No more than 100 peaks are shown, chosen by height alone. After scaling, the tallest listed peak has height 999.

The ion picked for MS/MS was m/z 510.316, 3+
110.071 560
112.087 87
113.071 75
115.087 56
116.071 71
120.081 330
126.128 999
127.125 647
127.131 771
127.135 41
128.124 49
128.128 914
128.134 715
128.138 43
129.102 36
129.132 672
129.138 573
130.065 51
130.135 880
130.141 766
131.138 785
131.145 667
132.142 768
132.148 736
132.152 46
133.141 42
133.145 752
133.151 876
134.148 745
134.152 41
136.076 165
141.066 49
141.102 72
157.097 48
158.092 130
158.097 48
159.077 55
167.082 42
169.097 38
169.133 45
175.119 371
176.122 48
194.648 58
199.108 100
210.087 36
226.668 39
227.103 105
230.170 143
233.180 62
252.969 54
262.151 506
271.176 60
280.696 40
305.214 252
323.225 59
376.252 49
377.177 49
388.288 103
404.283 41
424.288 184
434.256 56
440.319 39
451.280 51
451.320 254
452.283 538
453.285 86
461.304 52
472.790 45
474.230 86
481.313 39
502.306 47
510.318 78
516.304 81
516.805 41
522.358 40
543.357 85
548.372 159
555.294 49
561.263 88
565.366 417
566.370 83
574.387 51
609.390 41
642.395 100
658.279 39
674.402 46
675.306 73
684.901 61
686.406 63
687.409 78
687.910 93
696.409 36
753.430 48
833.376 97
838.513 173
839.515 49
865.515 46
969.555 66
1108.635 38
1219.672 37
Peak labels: 112.087 R-17 immonium, 126.128 reporter ion, 127.125 reporter ion, 127.131 reporter ion, 127.135 reporter ion, 128.124 reporter ion, 128.128 reporter ion, 128.134 reporter ion, 128.138 reporter ion, 129.132 reporter ion, 129.138 reporter ion, 130.135 reporter ion, 130.141 reporter ion, 131.138 reporter ion, 131.145 reporter ion, 132.142 reporter ion, 132.148 reporter ion, 132.152 reporter ion, 133.141 reporter ion, 133.145 reporter ion, 133.151 reporter ion, 134.148 reporter ion, 134.152 reporter ion, 158.092 y1-17, 175.119 y1, 176.122 y1 isotope, 271.176 y2-17, 280.696 b2^2+, 305.214 cleaved tag, 404.283 b1, 472.790 b6^2+, 481.313 y4-17, 510.318 precursor^3+, 516.304 b7^2+, 516.805 b7^2+ isotope, 543.357 b2-17, 642.395 y6, 674.402 b3-17, 838.513 y8, 839.515 y8 isotope, 969.555 y9, 1108.635 y10-17
What it could be:
  (tmtpro)-VRMPVGSPLLR: 99%
PTMs: a TMTpro tag on the N-terminus; Theoretical neutral mass: 1527.9244 Da; Backbone bonds with an ion: 7 of 10; Organism: Homo sapiens; Measured neutral mass: 1527.926 Da; Residues whose order the peaks leave open: P4-V5, P8-L10

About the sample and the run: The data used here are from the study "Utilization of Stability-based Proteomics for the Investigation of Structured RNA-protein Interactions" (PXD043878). The sample analysed here came from Homo sapiens. Cleavage enzyme: trypsin. Mass spectrometer Orbitrap Exploris 480, fragmentation HCD.